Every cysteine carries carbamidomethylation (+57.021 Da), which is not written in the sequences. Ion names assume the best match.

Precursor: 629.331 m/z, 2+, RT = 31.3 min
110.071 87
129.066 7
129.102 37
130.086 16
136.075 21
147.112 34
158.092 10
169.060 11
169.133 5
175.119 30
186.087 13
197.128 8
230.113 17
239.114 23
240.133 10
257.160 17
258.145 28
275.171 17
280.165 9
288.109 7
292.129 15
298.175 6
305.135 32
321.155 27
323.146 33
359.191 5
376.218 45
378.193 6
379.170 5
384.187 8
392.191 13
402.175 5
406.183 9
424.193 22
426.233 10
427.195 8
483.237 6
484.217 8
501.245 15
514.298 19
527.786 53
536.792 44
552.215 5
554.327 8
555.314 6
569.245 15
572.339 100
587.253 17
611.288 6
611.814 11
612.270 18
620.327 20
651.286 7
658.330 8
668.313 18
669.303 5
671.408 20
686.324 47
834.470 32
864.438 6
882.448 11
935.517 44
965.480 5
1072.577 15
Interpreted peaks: y1 +K (147.112); y2 +Q (275.171); y3 +T (376.218); y5 +PV (572.339); y6 +V (671.408); y7 +Y (834.470); y8 +T (935.517); y9 +H (1072.577); y9++ (536.792); b2 +GQ (186.087); b3 +H (323.146); b4 +T (424.193); b5 +Y (587.253); b6 +V (686.324); b7++ +P (392.191); b8 +V (882.448); y1-H2O (129.102); y1-NH3 (130.086); y2-H2O (257.160); y2-NH3 (258.145); y3-NH3 (359.191); y5-H2O (554.327); y5-NH3 (555.314); y9-H2O++ (527.786); b2-NH3 (169.060); b3-H2O (305.135); b4-H2O (406.183); b5-H2O (569.245); b6-H2O (668.313); b6-NH3 (669.303); b8-H2O (864.438); b9-H2O (965.480); a2 (158.092); a6 (658.330); prec-H2O++ (620.327); int VP-CO (169.133); int VP (197.128); int TQ (230.113); int HT (239.114); int PVT-H2O (280.165); int PVT (298.175); int HTY (402.175); int PVTQ (426.233); int HTYV (501.245); imm H (110.071); imm Y (136.075)
Candidates:
1) GQHTYVPVTQK [very high, 99%]
Modifications: none | Chemical formula: C56H88N16O17 | Calculated mass: 1256.6513 Da | Bonds covered: 9 of 10 | Observed mass: 1256.647 Da | Order not fixed by the main ion series: G1-Q2

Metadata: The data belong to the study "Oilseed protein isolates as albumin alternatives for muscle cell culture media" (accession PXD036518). Experimental condition: organism: Brassica napus; material: rapeseed protein isolate; extract: alkaline extraction, acid precipitation, soluble at pH 7.2, ultrafiltration 3 kDa. The protease used was trypsin. The instrument in this experiment was Orbitrap Exploris 480; ions were fragmented by HCD.